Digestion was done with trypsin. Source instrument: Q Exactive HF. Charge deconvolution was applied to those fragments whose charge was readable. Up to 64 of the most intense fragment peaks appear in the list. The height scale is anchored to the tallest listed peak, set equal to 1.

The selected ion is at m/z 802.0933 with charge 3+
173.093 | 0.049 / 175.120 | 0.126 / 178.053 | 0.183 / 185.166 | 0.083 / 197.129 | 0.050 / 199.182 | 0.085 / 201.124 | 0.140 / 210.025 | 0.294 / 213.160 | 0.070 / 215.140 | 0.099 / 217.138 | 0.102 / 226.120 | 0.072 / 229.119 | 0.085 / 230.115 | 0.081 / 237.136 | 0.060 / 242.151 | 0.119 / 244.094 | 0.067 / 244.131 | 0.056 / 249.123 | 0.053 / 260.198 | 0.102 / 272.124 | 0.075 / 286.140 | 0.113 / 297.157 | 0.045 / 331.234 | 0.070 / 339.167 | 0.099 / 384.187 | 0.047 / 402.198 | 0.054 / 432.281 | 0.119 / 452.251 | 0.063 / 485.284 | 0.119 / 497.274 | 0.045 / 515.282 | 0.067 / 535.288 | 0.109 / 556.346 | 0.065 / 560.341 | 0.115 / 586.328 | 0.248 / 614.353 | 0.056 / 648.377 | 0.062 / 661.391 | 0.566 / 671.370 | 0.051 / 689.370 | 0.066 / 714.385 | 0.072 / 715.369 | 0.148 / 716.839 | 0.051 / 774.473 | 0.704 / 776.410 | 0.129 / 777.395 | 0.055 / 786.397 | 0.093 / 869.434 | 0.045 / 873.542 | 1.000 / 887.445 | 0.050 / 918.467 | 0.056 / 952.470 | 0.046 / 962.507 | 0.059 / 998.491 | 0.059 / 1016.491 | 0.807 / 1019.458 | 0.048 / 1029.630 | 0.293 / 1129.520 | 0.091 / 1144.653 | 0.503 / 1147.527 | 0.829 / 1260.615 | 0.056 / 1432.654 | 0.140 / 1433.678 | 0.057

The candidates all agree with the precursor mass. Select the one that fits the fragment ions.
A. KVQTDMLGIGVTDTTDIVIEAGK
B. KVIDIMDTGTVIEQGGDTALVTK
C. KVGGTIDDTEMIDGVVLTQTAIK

Option C. b and y ions matched: 0 for A, 1 for B and 18 for C.

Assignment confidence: 0.99
Fragment assignments: 173.093 is internal TA, 185.166 is internal VL-28, 197.129 is internal TI-18, 201.124 is internal ID-28, 213.160 is internal VL, 215.140 is internal TI, 229.119 is internal ID, 230.115 is internal TQ, 260.198 is y2, 272.124 is internal DGV, 286.140 is internal IDG, 331.234 is y3, 402.198 is internal TQTA, 432.281 is y4, 556.346 is b6, 560.341 is y5, 661.391 is y6, 671.370 is b7, 716.839 is b14^2, 774.473 is y7, 786.397 is b8, 869.434 is b9-18, 873.542 is y8, 887.445 is b9, 998.491 is b10-18, 1016.491 is b10, 1029.630 is y10, 1129.520 is b11-18, 1144.653 is y11, 1147.527 is b11, 1260.615 is b12, 1432.654 is b14